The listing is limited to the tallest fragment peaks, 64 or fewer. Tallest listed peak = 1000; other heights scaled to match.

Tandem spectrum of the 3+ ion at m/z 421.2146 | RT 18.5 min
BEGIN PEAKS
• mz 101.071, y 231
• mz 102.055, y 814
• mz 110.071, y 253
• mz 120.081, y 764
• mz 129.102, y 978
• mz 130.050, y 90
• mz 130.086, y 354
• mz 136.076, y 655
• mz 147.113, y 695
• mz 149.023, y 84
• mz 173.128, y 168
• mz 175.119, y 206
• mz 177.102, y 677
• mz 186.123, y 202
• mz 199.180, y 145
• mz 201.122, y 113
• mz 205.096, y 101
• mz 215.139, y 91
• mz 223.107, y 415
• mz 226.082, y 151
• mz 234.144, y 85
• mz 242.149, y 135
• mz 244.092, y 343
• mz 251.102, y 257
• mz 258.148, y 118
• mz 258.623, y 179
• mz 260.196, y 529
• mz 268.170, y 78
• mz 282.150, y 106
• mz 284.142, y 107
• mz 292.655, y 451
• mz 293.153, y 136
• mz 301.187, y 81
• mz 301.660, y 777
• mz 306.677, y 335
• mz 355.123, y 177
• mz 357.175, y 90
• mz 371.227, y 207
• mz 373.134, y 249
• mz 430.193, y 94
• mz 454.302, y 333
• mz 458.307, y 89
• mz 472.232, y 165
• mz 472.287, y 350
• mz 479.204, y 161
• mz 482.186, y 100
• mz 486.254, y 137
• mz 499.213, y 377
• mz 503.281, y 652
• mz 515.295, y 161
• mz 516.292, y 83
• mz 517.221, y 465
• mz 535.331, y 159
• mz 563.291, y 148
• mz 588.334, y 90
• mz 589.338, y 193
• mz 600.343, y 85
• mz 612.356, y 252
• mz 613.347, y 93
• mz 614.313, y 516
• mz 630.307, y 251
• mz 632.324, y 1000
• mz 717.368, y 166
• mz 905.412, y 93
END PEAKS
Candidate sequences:
#1 GKEDSLENEIK | confident
Mass error: +1.7 ppm | Share of listed intensity explained: 44% | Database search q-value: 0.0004 | Protein's organism: Nezara viridula | Observed mass: 1260.622 Da | Stretches of unproven order: G1-K2, E3-D4, N8-E9
Peak annotations:
BEGIN PEAKS
• mz 101.071, y 231, ann n/a
• mz 102.055, y 814, ann imm E
• mz 110.071, y 253, ann n/a
• mz 120.081, y 764, ann n/a
• mz 129.102, y 978, ann y1-H2O
• mz 130.050, y 90, ann n/a
• mz 130.086, y 354, ann y1-NH3
• mz 136.076, y 655, ann n/a
• mz 147.113, y 695, ann y1
• mz 149.023, y 84, ann n/a
• mz 173.128, y 168, ann n/a
• mz 175.119, y 206, ann n/a
• mz 177.102, y 677, ann n/a
• mz 186.123, y 202, ann b2
• mz 199.180, y 145, ann n/a
• mz 201.122, y 113, ann n/a
• mz 205.096, y 101, ann n/a
• mz 215.139, y 91, ann n/a
• mz 223.107, y 415, ann n/a
• mz 226.082, y 151, ann n/a
• mz 234.144, y 85, ann n/a
• mz 242.149, y 135, ann n/a
• mz 244.092, y 343, ann n/a
• mz 251.102, y 257, ann n/a
• mz 258.148, y 118, ann n/a
• mz 258.623, y 179, ann n/a
• mz 260.196, y 529, ann y2
• mz 268.170, y 78, ann n/a
• mz 282.150, y 106, ann n/a
• mz 284.142, y 107, ann n/a
• mz 292.655, y 451, ann n/a
• mz 293.153, y 136, ann n/a
• mz 301.187, y 81, ann n/a
• mz 301.660, y 777, ann n/a
• mz 306.677, y 335, ann n/a
• mz 355.123, y 177, ann ENE-H2O internal
• mz 357.175, y 90, ann LEN internal
• mz 371.227, y 207, ann y3-H2O
• mz 373.134, y 249, ann ENE internal
• mz 430.193, y 94, ann b4
• mz 454.302, y 333, ann n/a
• mz 458.307, y 89, ann n/a
• mz 472.232, y 165, ann n/a
• mz 472.287, y 350, ann n/a
• mz 479.204, y 161, ann n/a
• mz 482.186, y 100, ann n/a
• mz 486.254, y 137, ann y4-NH3
• mz 499.213, y 377, ann b5-H2O
• mz 503.281, y 652, ann y4
• mz 515.295, y 161, ann n/a
• mz 516.292, y 83, ann n/a
• mz 517.221, y 465, ann b5
• mz 535.331, y 159, ann n/a
• mz 563.291, y 148, ann n/a
• mz 588.334, y 90, ann n/a
• mz 589.338, y 193, ann n/a
• mz 600.343, y 85, ann n/a
• mz 612.356, y 252, ann n/a
• mz 613.347, y 93, ann n/a
• mz 614.313, y 516, ann y5-H2O
• mz 630.307, y 251, ann b6
• mz 632.324, y 1000, ann y5
• mz 717.368, y 166, ann n/a
• mz 905.412, y 93, ann n/a
END PEAKS

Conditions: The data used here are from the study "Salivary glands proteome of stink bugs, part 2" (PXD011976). The analysed material came from Nezara viridula. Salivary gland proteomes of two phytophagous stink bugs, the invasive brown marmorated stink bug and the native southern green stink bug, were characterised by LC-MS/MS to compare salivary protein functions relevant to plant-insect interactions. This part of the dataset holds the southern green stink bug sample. Recorded for this sample: material: salivary glands; sex and stage: mature female; extract: soluble protein extract, trypsin digest. Proteins were digested with trypsin. Run on Q Exactive Plus.